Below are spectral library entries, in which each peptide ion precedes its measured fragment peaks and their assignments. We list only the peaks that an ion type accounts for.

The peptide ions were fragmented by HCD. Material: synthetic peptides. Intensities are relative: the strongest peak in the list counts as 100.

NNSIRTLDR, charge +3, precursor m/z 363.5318
175.119	12	y1+
212.067	10	b2-NH3+
229.093	9	b2+
290.146	25	y2+
321.688	3	y5-H2O++
330.693	40	y5++
387.236	45	y6++
403.230	7	y3+
421.746	3	y7-H2O++
430.751	100	y7++
471.265	21	int(NSIR)
479.260	26	y8-NH3++
487.773	68	y8++
504.278	11	y4+
Conf.: high

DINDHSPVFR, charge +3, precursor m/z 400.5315
110.071	7	H immonium
175.119	5	y1+
201.123	100	a2+
202.082	1	int(ND-CO)
225.098	5	int(HS)
229.118	6	b2+
230.077	2	int(ND)
253.093	3	int(DH)
259.658	4	y4++
303.174	1	y5++
305.161	2	y2-NH3+
322.187	10	y2+
340.123	1	int(DHS)
362.698	13	y6-H2O++
367.136	6	int(NDH)
371.703	23	y6++
420.211	5	y7-H2O++
421.257	4	y3+
429.217	9	y7++
454.168	7	int(NDHS)
477.233	20	y8-H2O++
477.728	26	y8-NH3++
486.238	65	y8++
518.309	33	y4+
542.780	3	y9++
605.341	26	y5+
742.400	5	y6+
Conf.: high

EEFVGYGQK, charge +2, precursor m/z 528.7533
120.081	98	F immonium
129.102	13	y1-H2O+
130.086	6	y1-NH3+
136.076	9	Y immonium
147.113	15	y1+
186.089	6	int(GQ)
193.097	10	int(GY-CO)
219.149	28	int(FV-CO)
221.092	16	int(GY)
231.097	38	a2+
241.082	21	b2-H2O+
247.144	5	int(FV)
249.123	2	int(EF-CO)
257.161	6	y2-H2O+
258.144	12	y2-NH3+
259.092	29	b2+
275.171	7	y2+
277.118	2	int(EF)
278.113	6	int(GYG)
304.165	4	int(FVG)
315.166	9	y3-NH3+
332.193	38	y3+
349.149	3	int(YGQ)
388.151	15	b3-H2O+
478.231	3	y4-NH3+
487.220	3	b4-H2O+
495.258	15	y4+
535.251	9	y5-NH3+
552.278	100	y5+
634.319	3	y6-NH3+
651.346	30	y6+
781.386	2	y7-NH3+
798.414	19	y7+
Conf.: high

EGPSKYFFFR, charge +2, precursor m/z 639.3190
175.119	2	y1+
313.187	2	int(PSK)
322.188	1	y2+
353.146	1	b4-H2O+
469.256	2	y3+
481.240	1	b5-H2O+
546.288	13	y8++
574.798	19	y9++
616.325	6	y4+
630.315	100	parent-H2O++
644.304	2	b6-H2O+
662.315	1	b6+
779.388	13	y5+
907.484	3	y6+
994.515	2	y7+
Conf.: high